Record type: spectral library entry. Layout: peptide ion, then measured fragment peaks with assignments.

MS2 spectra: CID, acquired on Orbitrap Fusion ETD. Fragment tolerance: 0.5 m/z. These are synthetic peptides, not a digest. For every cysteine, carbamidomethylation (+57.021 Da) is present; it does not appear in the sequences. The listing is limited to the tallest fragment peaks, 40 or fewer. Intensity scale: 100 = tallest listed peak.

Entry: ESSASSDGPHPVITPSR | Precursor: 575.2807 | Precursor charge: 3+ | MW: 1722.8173
217.07 12 "b2"
357.14 15 "b4-18"
361.23 9 "b8^2"
428.26 13
444.18 12 "b5-18"
497.34 29
497.99 21
502.40 14 "y9^2"
503.34 9
518.93 11
530.69 22 "y10^2"
531.36 20
532.22 9
537.91 12
540.35 17
543.45 9
553.51 11
554.40 9
555.42 9 "y5-18"
557.41 73
558.23 32
560.58 9
563.38 78
564.09 29
566.52 63
567.44 16
569.32 32 "parent-18^3"
588.55 22 "y11^2"
632.00 51 "y12^2"
632.86 10
657.57 11
675.58 62 "y13^2"
676.37 13
711.06 23 "y14^2"
712.07 10
745.59 16
748.19 8
754.59 100 "y15^2"
755.45 25
800.43 12
//
Chance of being right: 99%

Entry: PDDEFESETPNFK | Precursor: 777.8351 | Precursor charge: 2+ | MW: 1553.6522
505.27 58 "y4"
564.35 20
606.36 42 "y5"
638.37 21
677.43 38
702.06 48
720.68 21
733.32 32 "b6"
735.40 24 "y6"
741.73 25
742.49 25
746.15 27
748.47 50
749.50 40
750.57 22
759.33 52
760.26 86
761.42 21
768.66 71 "parent-18^2"
769.51 31
806.48 100
807.47 48
822.41 61 "y7"
823.42 20 "y7 M+1"
876.90 27
877.52 81
878.51 35
951.46 50 "y8"
952.45 21 "y8 M+1"
972.56 21
990.57 21
1050.43 25 "b9"
1051.65 22
1052.57 68
1084.55 33
1098.47 37 "y9"
1158.63 74
1159.62 48
1215.67 72
1216.63 55
//
Chance of being right: 99%